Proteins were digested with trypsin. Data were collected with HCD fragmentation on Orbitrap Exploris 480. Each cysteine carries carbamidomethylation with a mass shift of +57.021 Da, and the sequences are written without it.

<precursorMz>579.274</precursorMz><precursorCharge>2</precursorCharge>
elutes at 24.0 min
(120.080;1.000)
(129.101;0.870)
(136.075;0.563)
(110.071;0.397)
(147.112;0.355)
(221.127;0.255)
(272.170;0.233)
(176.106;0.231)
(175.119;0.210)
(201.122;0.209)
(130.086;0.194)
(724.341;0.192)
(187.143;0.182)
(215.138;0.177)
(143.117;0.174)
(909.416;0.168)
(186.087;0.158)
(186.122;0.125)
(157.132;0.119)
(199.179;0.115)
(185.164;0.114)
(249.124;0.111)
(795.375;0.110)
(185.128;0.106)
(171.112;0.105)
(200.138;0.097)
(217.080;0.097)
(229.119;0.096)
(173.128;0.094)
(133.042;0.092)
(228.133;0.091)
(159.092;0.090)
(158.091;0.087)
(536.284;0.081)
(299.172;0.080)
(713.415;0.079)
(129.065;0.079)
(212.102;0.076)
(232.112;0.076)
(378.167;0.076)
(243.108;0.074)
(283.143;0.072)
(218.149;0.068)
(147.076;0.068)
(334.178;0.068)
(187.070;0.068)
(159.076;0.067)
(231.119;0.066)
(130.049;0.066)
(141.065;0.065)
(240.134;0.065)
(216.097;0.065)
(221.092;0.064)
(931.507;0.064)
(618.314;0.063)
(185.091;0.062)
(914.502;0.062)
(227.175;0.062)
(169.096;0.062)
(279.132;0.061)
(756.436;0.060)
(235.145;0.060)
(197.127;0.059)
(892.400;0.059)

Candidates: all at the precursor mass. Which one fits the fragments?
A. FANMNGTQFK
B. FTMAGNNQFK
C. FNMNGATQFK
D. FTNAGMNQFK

D fits best. For the b and y ions, the match counts are 1 for A, 4 for B, 1 for C and 6 for D.

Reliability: 0.99
Annotation: 120.080: immonium F; 129.101: y1-H2O; 130.086: y1-NH3; 147.112: y1; 221.127: a2; 243.108: internal-NAG; 249.124: b2; 536.284: y4; 724.341: y6; 795.375: y7; 892.400: y8-NH3; 909.416: y8